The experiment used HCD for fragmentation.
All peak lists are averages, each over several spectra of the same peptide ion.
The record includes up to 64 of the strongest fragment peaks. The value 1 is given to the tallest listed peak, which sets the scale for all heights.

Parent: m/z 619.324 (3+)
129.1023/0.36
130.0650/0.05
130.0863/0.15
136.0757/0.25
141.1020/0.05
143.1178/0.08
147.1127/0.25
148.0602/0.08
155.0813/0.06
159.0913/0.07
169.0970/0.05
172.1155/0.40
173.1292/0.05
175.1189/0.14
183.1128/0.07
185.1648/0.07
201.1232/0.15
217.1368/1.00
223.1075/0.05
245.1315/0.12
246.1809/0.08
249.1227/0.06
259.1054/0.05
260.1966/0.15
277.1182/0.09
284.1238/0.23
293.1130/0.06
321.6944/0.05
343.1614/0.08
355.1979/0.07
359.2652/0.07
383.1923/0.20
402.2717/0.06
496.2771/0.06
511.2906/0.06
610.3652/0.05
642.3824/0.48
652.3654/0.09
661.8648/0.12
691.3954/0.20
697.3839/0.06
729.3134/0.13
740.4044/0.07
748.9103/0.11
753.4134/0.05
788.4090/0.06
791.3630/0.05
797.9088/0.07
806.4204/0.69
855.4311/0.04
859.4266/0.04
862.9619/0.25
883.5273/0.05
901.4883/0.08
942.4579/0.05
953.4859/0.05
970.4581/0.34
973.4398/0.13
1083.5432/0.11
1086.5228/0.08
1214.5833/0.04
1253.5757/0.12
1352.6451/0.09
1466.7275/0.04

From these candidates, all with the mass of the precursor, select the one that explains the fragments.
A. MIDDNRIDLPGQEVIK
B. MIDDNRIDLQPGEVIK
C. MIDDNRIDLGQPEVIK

The answer is B, MIDDNRIDLQPGEVIK. Series b and y, matched ions: 12 for A, 15 for B and 12 for C.

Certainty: confident
Peak annotations:
129.1023,y1-H2O
130.0863,y1-NH3
147.1127,y1
155.0813,int. PG
217.1368,a2
245.1315,b2
260.1966,y2
284.1238,int. PGE
321.6944,y6^2
359.2652,y3
383.1923,int. PGEV
496.2771,int. PGEVI
642.3824,y6
691.3954,y12^2
748.9103,y13^2
753.4134,y7-NH3
797.9088,y14-NH3^2
806.4204,y14^2
855.4311,b15^2
862.9619,y15^2
883.5273,y8
973.4398,b8
1086.5228,b9
1214.5833,b10